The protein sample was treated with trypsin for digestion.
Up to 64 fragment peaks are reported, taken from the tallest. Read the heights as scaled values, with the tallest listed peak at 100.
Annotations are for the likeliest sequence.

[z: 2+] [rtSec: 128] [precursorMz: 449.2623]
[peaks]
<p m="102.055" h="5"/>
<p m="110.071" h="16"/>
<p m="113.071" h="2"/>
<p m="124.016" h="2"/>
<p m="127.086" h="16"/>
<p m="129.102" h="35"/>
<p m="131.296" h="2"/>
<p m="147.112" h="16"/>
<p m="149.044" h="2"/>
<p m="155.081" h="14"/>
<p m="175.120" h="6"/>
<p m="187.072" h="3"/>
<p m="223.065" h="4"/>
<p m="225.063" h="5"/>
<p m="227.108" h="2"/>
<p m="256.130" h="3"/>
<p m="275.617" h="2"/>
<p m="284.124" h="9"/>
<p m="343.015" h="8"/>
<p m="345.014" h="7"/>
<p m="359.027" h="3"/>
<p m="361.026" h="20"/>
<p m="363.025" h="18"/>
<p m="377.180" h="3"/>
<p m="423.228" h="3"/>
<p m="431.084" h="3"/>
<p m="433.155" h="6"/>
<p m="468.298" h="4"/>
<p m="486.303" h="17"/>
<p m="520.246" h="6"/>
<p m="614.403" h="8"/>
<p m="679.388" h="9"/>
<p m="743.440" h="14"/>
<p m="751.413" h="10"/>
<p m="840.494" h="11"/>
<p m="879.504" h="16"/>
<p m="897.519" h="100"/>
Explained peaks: 102.055 E immonium | 127.086 a2 | 129.102 y1-H2O | 147.112 y1 | 155.081 b2 | 256.130 a3 | 284.124 b3 | 486.303 y4 | 614.403 y5 | 743.440 y6 | 751.413 b7 | 840.494 y7 | 897.519 precursor
Top candidate: GPEKPNKK
Est. probability: 0.99
Matched intensity: 63%; Bonds covered: 5 of 7; Order not shown by the fragments: P5-K7